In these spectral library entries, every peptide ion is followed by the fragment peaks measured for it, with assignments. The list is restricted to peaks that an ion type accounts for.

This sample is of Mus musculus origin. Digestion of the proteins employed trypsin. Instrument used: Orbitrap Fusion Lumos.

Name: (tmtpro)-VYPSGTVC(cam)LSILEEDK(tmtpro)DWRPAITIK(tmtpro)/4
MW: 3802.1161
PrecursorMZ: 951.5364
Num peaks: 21
136.075 291 Y immonium
305.214 504 intact tag
343.159 110 PSGT internal
376.287 279 a1
404.282 722 b1
451.319 658 y1
539.349 128 a2
564.402 124 y2
567.345 956 b2
751.429 171 b4
808.451 153 b5
891.488 255 b6-H2O
909.499 400 b6
946.623 235 y6
990.560 116 b7-H2O
1008.568 156 b7
1105.119 129 y13^2+
1168.597 145 b8
1261.725 101 y16^2+
1288.804 999 y8
2322.327 313 y14
Chance of being right: 99%

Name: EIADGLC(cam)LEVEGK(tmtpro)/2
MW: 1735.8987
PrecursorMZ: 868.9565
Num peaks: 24
187.071 147 AD internal
215.139 623 a2
243.133 255 b2
244.092 516 ADG internal
246.126 294 LC(cam)-CO internal
274.121 259 LC(cam) internal
286.139 175 DGL internal
296.160 147 b3-H2O
305.214 472 intact tag
331.143 143 GLC(cam) internal
357.176 116 IADG internal
403.164 356 C(cam)LE internal
411.186 145 b4-H2O
451.319 558 y1
468.207 343 b5-H2O
486.218 159 b5
508.341 999 y2
619.372 191 y3-H2O
637.383 736 y3
736.451 567 y4
847.484 169 y5-H2O
865.493 341 y5
978.572 115 y6
1138.608 166 y7
Chance of being right: 99%